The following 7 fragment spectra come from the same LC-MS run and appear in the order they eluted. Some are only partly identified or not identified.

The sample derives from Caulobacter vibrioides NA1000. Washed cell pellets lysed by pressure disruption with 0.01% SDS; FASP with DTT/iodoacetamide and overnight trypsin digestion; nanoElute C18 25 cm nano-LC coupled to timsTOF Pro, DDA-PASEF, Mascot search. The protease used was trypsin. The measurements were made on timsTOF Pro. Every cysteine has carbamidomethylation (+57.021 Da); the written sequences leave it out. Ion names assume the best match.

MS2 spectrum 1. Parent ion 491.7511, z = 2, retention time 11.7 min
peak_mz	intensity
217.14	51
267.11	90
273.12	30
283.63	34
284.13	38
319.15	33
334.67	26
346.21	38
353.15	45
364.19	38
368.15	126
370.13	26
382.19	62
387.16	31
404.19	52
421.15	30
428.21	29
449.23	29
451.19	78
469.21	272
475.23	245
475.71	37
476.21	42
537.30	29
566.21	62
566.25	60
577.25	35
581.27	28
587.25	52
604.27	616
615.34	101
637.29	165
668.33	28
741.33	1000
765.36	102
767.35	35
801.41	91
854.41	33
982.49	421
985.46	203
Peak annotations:
* 346.21 = y3
* 368.15 = b4
* 451.19 = b5-H2O
* 469.21 = b5
* 566.25 = b6
* 615.34 = y6
* 637.29 = b7
* 765.36 = b8
* 982.49 = precursor
Best hit: QAAD[Dehydrated]TPAQAK
Chance of being right: 0.30
Also possible: anything else - 0.70

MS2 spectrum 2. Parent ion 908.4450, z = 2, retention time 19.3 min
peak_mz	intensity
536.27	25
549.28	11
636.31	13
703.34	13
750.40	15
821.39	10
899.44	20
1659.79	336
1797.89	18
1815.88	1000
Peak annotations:
* 536.27 = y6
* 549.28 = b6
* 636.31 = b7
* 750.40 = y8
* 821.39 = y19-H2O++
* 899.44 = precursor-H2O++
* 1659.79 = y19
* 1815.88 = precursor
Best hit: GVPGTHSGSGASATITSSGGK
Chance of being right: 0.90
Also possible: none
Backbone bonds with an ion: 5 of 20

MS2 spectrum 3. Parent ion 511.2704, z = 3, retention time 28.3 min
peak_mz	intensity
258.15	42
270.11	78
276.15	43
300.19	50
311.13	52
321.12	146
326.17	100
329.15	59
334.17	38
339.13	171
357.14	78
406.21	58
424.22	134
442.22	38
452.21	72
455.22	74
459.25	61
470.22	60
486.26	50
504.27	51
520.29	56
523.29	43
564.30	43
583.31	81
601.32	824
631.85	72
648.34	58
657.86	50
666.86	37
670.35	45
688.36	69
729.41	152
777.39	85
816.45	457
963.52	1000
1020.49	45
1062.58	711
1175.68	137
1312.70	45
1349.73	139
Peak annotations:
* 258.15 = y2-H2O
* 270.11 = b3
* 276.15 = y2
* 300.19 = int(SIV)
* 326.17 = int(PEV)
* 329.15 = a4
* 339.13 = b4-H2O
* 357.14 = b4
* 452.21 = b5-H2O
* 455.22 = int(PEVE)
* 470.22 = b5
* 486.26 = y4-H2O
* 504.27 = y4
* 583.31 = y5-H2O
* 601.32 = y5
* 631.85 = y11++
* 666.86 = y12-NH3++
* 729.41 = y6
* 816.45 = y7
* 963.52 = y8
* 1062.58 = y9
* 1175.68 = y10
* 1349.73 = y12
Best hit: [Glu->pyro-Glu]-EASSIVFSKPEVEK
Chance of being right: 0.70
Also possible: anything else - 0.30

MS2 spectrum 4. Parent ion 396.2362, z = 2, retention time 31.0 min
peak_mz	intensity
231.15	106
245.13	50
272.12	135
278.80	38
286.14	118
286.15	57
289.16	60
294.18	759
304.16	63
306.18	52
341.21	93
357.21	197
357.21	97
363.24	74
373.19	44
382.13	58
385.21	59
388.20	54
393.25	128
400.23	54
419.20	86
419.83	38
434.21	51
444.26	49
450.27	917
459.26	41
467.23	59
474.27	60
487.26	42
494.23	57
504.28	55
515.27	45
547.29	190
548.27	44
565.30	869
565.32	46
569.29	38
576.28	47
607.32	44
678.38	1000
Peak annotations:
* 272.12 = int(DGV)
* 286.14 = int(IDG)
* 294.18 = y2
* 304.16 = int(GVF)
* 385.21 = int(IDGV)
* 393.25 = y3
* 450.27 = y4
* 547.29 = y5-H2O
* 548.27 = y5-NH3
* 565.30 = y5
* 678.38 = y6
Best hit: IIDGVFK
Chance of being right: 0.98
Also possible: none
Backbone bonds with an ion: 5 of 6

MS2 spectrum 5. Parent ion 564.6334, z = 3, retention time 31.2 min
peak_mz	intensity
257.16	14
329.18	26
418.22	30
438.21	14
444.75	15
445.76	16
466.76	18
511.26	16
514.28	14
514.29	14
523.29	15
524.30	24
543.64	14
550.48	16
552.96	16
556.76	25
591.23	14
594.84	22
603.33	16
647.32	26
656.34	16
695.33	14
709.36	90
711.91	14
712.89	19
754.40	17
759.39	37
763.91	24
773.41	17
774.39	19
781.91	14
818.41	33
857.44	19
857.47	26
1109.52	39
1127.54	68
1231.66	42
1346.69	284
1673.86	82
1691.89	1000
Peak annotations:
* 257.16 = y2-H2O
* 329.18 = y3-NH3
* 418.22 = b8++
* 466.76 = b9++
* 511.26 = b5
* 514.29 = b10-H2O++
* 523.29 = b10++
* 647.32 = y5
* 709.36 = b13++
* 773.41 = b14++
* 818.41 = b8-NH3
* 857.47 = y7
* 1231.66 = b11
* 1346.69 = b12
* 1691.89 = precursor
Best hit: QGT[Dehydrated]LERPAPLWDAQK
Chance of being right: 0.60
Also possible: QGTLE[Dehydrated]RPAPLWDAQK - 0.25; anything else - 0.15
Same sequence; the site is what is uncertain.

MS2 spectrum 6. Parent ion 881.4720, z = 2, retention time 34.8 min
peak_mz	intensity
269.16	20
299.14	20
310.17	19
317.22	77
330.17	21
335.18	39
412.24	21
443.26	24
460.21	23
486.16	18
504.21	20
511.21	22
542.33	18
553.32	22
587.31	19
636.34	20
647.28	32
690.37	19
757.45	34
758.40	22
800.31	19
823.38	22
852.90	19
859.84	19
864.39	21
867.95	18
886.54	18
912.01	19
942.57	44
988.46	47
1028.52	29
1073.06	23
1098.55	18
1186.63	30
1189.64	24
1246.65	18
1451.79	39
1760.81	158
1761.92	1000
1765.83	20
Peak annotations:
* 317.22 = y3
* 542.33 = y5-NH3
* 757.45 = y7
* 758.40 = y14++
* 942.57 = y9
* 988.46 = b9-NH3
* 1186.63 = y11
* 1761.92 = precursor
Best hit: FVSELEN[Deamidated]GKPTLELGK
Chance of being right: 0.70
Also possible: anything else - 0.30

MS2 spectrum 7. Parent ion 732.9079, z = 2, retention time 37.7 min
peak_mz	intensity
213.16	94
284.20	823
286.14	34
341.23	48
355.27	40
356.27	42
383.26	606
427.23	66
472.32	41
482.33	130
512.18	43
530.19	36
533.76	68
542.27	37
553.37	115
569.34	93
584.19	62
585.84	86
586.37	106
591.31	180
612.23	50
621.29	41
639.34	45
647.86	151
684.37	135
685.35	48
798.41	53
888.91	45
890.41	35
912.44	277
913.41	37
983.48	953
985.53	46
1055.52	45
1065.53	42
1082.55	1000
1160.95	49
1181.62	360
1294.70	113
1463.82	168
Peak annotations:
* 213.16 = int(VL)
* 284.20 = b3
* 355.27 = a4
* 383.26 = b4
* 472.32 = y4
* 482.33 = b5
* 553.37 = b6
* 569.34 = y5-NH3
* 586.37 = y5
* 591.31 = y11++
* 639.34 = y12-NH3++
* 647.86 = y12++
* 684.37 = y6-NH3
* 798.41 = y7-NH3
* 912.44 = y8
* 983.48 = y9
* 1065.53 = y10-NH3
* 1082.55 = y10
* 1181.62 = y11
* 1294.70 = y12
Best hit: AVLVVAD[Dehydrated]NDNALLR
Chance of being right: 0.85
Also possible: anything else - 0.15
Backbone bonds with an ion: 7 of 13